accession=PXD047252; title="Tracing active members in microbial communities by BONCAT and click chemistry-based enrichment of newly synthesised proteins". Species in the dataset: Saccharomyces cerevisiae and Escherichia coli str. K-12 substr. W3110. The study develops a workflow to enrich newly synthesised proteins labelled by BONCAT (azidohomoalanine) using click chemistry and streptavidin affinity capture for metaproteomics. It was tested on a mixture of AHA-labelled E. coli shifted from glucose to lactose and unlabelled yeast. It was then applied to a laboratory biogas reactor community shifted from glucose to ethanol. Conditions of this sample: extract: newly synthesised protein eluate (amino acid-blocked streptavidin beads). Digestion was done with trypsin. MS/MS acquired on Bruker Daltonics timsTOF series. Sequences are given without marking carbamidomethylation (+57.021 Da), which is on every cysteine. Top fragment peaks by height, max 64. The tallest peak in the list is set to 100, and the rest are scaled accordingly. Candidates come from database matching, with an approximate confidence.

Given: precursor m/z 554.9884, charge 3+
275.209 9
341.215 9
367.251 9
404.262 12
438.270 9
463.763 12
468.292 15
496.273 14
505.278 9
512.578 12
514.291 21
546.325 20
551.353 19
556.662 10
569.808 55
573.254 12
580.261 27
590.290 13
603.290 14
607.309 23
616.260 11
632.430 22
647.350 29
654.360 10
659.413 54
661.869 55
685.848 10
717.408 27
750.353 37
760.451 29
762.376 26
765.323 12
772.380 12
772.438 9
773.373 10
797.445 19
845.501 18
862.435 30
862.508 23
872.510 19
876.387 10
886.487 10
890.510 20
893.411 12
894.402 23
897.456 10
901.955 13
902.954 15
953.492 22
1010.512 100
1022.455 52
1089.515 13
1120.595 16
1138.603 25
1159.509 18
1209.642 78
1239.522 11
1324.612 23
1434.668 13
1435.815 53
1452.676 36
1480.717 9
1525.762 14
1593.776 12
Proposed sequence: GGLILAKGGSEELYKK - probable
Monoisotopic mass: 1661.9352 Da | Mass error: +4.9 ppm | Explained intensity: 32% | From protein: Serine hydroxymethyltransferase (glyA, Q8XA55) | Position in protein: 236-251 | Precursor neutral mass: 1661.943 Da | Residues the ladder does not order: G1-L3, G9-E12
Ions assigned: y2 = 275.209; y3 = 438.270; y4 = 551.353; y8 = 953.492; y9 = 1010.512; y10 = 1138.603; y10²⁺ = 569.808; y11 = 1209.642; y12²⁺ = 661.869; y13 = 1435.815; b4 = 341.215; y10-H2O = 1120.595
Probably mixed in: GLETPLRPPVHEMDNETRK (4+), giving y3 = 404.262; y5 = 647.350; y6 = 762.376; y7 = 893.411; y8 = 1022.455; y9 = 1159.509